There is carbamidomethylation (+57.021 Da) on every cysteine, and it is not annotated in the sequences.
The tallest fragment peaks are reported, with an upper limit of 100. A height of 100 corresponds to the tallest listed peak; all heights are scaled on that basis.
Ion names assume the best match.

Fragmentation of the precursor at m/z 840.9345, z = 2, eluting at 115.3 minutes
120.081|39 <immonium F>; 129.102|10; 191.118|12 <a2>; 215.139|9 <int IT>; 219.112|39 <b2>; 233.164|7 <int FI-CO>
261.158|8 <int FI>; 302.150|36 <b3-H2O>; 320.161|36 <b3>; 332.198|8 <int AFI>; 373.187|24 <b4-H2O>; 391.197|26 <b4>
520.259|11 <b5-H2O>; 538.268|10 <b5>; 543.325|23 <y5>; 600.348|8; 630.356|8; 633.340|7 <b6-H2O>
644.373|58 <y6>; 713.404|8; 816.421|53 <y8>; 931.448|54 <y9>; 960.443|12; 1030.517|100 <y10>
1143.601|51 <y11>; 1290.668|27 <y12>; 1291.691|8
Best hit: AFTAFIVDGDTPGITR
Confidence in the match: confident, 99%
Molecular formula: C76H117N19O24
Precursor mass error: +1.5 ppm
Intensity explained: 92%
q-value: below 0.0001

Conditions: Sampled organism(s): Caenorhabditis elegans. The study asks how C. elegans encodes a learned salt concentration, and seeks neuronal targets of the kinase PKC-1. Neuron-specific proteins were biotinylated by pan-neuronal TurboID and enriched with streptavidin. Total and phosphopeptide profiles were then compared between pkc-1 loss-of-function mutants and worms expressing gain-of-function pkc-1 pan-neuronally, in triplicate. Experimental condition: material: whole animals, neuronal proteins labelled by TurboID; genotype: pan-neuronal pkc-1(A160E) gain of function; pan-neuronal TurboID; time: young adult; extract: streptavidin-enriched proteins, total peptides. The digesting enzyme was trypsin. Mass spectrometer: Q Exactive HF. Fragmentation method: HCD.